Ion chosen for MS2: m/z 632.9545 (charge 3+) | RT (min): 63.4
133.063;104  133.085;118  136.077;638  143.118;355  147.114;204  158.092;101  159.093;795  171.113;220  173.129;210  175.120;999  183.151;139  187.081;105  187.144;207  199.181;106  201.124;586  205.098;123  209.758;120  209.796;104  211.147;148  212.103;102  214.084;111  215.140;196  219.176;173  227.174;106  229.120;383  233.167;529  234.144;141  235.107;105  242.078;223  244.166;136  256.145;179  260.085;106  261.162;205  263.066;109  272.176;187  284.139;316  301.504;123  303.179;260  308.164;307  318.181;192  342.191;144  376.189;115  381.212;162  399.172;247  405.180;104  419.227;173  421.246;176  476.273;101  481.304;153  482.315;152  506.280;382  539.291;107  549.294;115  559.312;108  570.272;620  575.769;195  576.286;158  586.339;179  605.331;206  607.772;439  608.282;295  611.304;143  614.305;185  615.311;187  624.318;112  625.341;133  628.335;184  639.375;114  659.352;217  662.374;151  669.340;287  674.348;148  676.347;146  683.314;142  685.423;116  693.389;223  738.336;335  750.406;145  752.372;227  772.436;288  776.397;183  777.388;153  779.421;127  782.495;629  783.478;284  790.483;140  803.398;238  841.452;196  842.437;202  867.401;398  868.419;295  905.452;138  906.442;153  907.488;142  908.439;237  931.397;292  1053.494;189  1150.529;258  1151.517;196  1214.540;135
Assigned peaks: 175.12 -> y1+; 212.10 -> y3++; 570.27 -> y4+; 669.34 -> y5+; 931.40 -> y7+; 1214.54 -> y9+; 607.77 -> y9++; 261.16 -> b2+; 376.19 -> b3+; 683.31 -> b6+; 158.09 -> y1-NH3+; 867.40 -> y7-CH4SO+; 575.77 -> y9-CH4SO++; 233.17 -> a2+; 405.18 -> internal SGYP; 136.08 -> immonium Y; 159.09 -> immonium W
Candidate: IFDSGYPWDM[Oxidation]VFM[Oxidation]TR (99%)
PTMs: oxidation on M10 and oxidation on M13; Precursor mass error: +10.2 ppm; Matched intensity: 28%; Bond coverage: 8 of 14; From protein: Flavin-containing monooxygenase 1 (FMO1, Q01740); Taxon: Homo sapiens; Order taken from the database: I1-F2, S4-Y6, P7-W8, D9-M10, M13-T14
Looks chimeric with: LGADVTAVEFLGHVGGVGIDM[Oxidation]EISK, 4+, precursor 633.33. Ions: 147.11 -> y1+; 171.11 -> b2+; 234.14 -> y2+; 476.27 -> y4+; 628.34 -> b7+; 738.34 -> y6+; 908.44 -> y8+

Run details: Sample source (organism): Homo sapiens. Digestion enzyme: trypsin. Instrument: Q Exactive HF (fragmentation by HCD).